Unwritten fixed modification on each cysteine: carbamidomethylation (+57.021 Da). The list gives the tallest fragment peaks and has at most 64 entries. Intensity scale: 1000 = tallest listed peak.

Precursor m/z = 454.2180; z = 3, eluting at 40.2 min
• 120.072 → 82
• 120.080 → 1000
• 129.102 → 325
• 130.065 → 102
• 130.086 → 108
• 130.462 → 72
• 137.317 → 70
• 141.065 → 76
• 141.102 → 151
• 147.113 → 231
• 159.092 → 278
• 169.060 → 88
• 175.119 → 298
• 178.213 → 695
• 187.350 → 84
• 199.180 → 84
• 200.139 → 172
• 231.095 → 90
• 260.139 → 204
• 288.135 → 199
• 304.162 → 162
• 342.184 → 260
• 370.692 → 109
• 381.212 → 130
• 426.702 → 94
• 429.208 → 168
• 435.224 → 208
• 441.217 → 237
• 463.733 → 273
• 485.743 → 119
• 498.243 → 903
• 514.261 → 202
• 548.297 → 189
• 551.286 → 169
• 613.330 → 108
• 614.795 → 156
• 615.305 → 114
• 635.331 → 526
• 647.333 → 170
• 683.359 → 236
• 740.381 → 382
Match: EGFTWK[GG]GHER (very strong)
Modifications: a diglycine remnant of ubiquitin on K6
Theoretical neutral mass: 1359.6320 Da
Precursor mass error: +0.1 ppm
Intensity explained: 46%
Bonds covered: 7 of 9
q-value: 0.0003
Protein: Lethal(2) giant larvae protein homolog 1 (LLGL1, Q15334)
Protein positions: 564-573
Precursor neutral mass: 1359.632 Da
Residues whose order the peaks leave open: E1-F3
Assignments:
120.080  immonium F
498.243  y4
740.381  y5
175.119  y1
159.092  immonium W
463.733  y6++
441.217  y3
260.139  internal TW-CO
514.261  y7++
288.135  internal TW
304.162  y2
370.692  y5++
169.060  b2-H2O

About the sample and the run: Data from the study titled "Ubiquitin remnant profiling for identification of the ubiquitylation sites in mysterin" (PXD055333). The sample under study is from Homo sapiens. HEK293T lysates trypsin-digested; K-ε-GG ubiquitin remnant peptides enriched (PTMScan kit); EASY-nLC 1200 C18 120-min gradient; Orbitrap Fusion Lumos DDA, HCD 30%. Experimental condition: strain: HEK293T; material: cells; genotype: mysterin RING finger mutant (H4014N) overexpression; extract: K-ε-GG ubiquitin remnant peptide enrichment. The digesting enzyme was trypsin. The measurements used Orbitrap Fusion Lumos as the mass spectrometer and HCD for fragmentation.